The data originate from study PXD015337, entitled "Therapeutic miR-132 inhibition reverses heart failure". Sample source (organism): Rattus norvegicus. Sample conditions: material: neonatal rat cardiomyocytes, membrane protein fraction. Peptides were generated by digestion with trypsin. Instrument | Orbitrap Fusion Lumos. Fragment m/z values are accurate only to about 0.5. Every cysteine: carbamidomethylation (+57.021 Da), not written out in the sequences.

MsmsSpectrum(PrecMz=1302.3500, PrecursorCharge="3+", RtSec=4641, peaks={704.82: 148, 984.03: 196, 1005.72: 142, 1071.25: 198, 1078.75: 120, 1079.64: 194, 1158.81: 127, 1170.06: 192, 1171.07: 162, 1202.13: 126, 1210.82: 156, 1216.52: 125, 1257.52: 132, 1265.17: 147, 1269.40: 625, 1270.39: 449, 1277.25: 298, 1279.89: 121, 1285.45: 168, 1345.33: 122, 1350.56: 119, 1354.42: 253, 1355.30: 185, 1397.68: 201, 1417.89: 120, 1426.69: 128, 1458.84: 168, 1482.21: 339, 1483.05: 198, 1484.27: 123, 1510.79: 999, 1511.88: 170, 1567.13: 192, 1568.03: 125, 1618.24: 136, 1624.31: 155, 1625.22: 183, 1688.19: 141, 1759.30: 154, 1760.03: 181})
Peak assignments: y13^2+ (704.82), y19^2+ (984.03), y21^2+ (1071.25), y23^2+ (1170.06), y37^3+ (1210.82), y25^2+ (1269.40), y27-18^2+ (1345.33), y27^2+ (1354.42), y28^2+ (1397.68), y30^2+ (1482.21), y32^2+ (1567.13), y33^2+ (1624.31), y34^2+ (1688.19), y36^2+ (1759.30)
Peptide matches:
- QFIAAQNLGPASGLPTPTSSPSSSSLPSPLSPTPRPFGR (fairly confident)
Elemental formula: C173H274N48O55
Precursor error: +4.2 ppm
Matched intensity: 37%
Observed mass: 3904.028 Da
Residues the ladder does not order: Q1-F2, L8-G9, P10-A11, G13-L14, P15-T16, P17-T18, P21-L26, P27-R39